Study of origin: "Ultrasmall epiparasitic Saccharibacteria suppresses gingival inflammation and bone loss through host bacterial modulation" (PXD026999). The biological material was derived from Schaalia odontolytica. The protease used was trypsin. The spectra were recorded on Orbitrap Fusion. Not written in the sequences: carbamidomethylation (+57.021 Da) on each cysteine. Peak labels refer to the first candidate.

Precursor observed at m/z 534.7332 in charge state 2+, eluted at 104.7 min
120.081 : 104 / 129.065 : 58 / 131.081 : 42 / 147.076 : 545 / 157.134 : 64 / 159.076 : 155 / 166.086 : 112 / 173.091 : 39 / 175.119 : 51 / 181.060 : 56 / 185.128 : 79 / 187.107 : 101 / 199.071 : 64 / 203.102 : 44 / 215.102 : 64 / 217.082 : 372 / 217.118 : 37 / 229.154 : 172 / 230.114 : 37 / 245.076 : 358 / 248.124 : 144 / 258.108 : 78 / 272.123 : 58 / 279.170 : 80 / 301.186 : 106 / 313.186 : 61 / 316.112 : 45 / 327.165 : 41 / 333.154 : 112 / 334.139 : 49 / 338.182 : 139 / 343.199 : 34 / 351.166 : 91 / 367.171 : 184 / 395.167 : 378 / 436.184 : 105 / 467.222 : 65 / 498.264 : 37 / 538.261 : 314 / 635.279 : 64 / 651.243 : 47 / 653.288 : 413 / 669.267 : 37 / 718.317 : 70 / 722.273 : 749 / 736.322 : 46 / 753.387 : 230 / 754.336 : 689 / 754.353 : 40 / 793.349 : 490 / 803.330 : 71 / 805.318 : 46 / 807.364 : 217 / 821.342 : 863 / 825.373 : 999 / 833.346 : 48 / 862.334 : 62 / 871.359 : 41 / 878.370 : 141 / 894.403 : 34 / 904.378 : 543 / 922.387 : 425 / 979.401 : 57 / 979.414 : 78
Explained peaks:
y2 147.076
y3 248.124
b3 258.108
b4 395.167
b7 722.273
b8 821.342
b9 922.387
b10 979.414
y2-18 129.065
y8-18 793.349
b8-18 803.330
b9-18 904.378
a2 159.076
a3 230.114
a4 367.171
int DV-28 187.107
int DV 215.102
Rank 1: ADAHPDDVTGA
Assignment confidence: near certain
Modifications: none; Molecular formula: C43H65N13O19; Precursor error: -0.1 ppm; Matched intensity: 44%; Protein match: Methionine--tRNA ligase (metG, A0A2I1I1C3); Residues: 603-613; Organism: Schaalia odontolytica; Neutral mass: 1067.452 Da; Termini: one end was not made by the enzyme